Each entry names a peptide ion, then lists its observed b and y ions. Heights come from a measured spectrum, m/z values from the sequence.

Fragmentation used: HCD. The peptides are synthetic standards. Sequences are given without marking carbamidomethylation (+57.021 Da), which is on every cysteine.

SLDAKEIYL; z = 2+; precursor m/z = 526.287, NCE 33
132.1019 <9331> y1
201.1234 <7778> b2
258.1448 <555> b5²⁺
295.1652 <6665> y2
316.1503 <4443> b3
322.6661 <222> b6²⁺
333.1971 <222> y5²⁺
387.1874 <2000> b4
408.2493 <111> y3
515.2824 <2111> b5
537.2919 <333> y4
644.3250 <10000> b6
665.3868 <1777> y5
736.4240 <1444> y6
757.4091 <9443> b7
851.4509 <5332> y7
920.4724 <1666> b8

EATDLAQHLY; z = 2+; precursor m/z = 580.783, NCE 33
182.0812 <2100> y1
201.0870 <3899> b2
295.1652 <1400> y2
417.1616 <700> b4
432.2242 <10000> y3
560.2827 <2600> y4
631.3198 <9399> y5
744.4039 <4500> y6
859.4308 <3601> y7
960.4785 <3701> y8
1031.5156 <600> y9

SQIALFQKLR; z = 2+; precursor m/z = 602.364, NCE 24
175.1190 <1100> y1
216.0979 <10000> b2
288.2030 <800> y2
329.1819 <3401> b3
400.2191 <2300> b4
402.7581 <200> y6²⁺
416.2980 <700> y3
438.2767 <1100> y7²⁺
494.8188 <4500> y8²⁺
513.3031 <900> b5
544.3566 <1400> y4
558.8480 <600> y9²⁺
660.3715 <300> b6
691.4250 <3899> y5
788.4301 <100> b7
804.5090 <2800> y6
875.5461 <5601> y7
988.6302 <3401> y8
1029.6091 <400> b9

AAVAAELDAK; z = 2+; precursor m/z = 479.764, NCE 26
143.0815 <2800> b2
147.1128 <200> y1
218.1499 <900> y2
242.1499 <3999> b3
313.1870 <1200> b4
333.1768 <500> y3
359.1925 <100> y7²⁺
384.2242 <300> b5
408.7267 <3101> y8²⁺
444.2453 <200> y9²⁺
446.2609 <700> y4
513.2667 <200> b6
575.3035 <1500> y5
646.3406 <6299> y6
717.3777 <10000> y7
816.4462 <3101> y8
887.4833 <300> y9

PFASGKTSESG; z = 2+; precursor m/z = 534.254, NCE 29
163.0713 <1200> y2
245.1284 <6001> b2
292.1139 <200> y3
316.1656 <2600> b3
379.1460 <100> y4
403.1976 <600> b4
453.2218 <800> b9²⁺
460.2191 <200> b5
480.1936 <300> y5
485.7274 <300> y10²⁺
496.7378 <1100> b10²⁺
588.3140 <300> b6
608.2886 <300> y6
665.3101 <1300> y7
689.3617 <200> b7
752.3421 <3401> y8
776.3937 <300> b8
823.3792 <10000> y9
905.4363 <700> b9
970.4476 <3799> y10